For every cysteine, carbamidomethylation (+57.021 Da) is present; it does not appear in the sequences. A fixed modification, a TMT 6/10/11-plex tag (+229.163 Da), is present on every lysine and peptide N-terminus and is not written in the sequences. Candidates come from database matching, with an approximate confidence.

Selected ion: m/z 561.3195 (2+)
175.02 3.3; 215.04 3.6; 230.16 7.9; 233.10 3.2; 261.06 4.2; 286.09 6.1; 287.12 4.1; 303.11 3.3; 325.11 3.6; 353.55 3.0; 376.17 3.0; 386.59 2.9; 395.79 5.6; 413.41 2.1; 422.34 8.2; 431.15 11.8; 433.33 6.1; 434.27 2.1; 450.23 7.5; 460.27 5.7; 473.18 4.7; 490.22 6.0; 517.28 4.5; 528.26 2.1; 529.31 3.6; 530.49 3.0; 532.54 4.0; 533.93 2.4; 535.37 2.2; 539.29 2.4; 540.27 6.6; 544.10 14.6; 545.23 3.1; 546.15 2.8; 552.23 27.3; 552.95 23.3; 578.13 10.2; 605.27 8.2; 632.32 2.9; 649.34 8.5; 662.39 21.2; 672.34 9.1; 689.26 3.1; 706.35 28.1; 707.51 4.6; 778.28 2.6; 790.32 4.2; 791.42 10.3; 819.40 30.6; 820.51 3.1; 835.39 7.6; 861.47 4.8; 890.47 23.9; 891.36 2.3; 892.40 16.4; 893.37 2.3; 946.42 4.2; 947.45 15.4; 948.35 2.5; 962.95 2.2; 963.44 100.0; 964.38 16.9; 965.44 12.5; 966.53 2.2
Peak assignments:
b(6): 819.40
b(5): 706.35
precursor-H2O^2: 552.23
b(7): 890.47
b(8): 947.45
a(6): 791.42
b(3): 578.13
y(7): 672.34
b(4): 649.34
a(2): 422.34
y(8): 835.39
b(2): 450.23
y(3)-NH3: 286.09
y(5): 473.18
b(5) 13C: 707.51
y(2)-NH3: 215.04
y(1): 175.02
y(3): 303.11
b(5)-NH3: 689.26
b(6) 13C: 820.51
b(4)-NH3: 632.32
b(8) 13C: 948.35
b(7) 13C: 891.36
Best match: GYQAGIAGR (secure)
Mods: only the fixed ones; Formula: C46[13C]4H81N14[15N]O14; Monoisotopic mass: 1120.6192 Da; Intensity explained: 40%; Bond coverage: 8 of 8; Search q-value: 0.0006; Order taken from the database: none

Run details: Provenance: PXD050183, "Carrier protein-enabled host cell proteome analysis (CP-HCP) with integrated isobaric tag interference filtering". The sample was sourced from Escherichia coli. Sample conditions: strain: DH5-alpha; material: cell lysate digest; medium: LB broth. Peptides were generated by digestion with trypsin. Mass spectrometer Orbitrap Fusion, fragmentation CID. Fragment masses are of low resolution, good to about 0.5 m/z.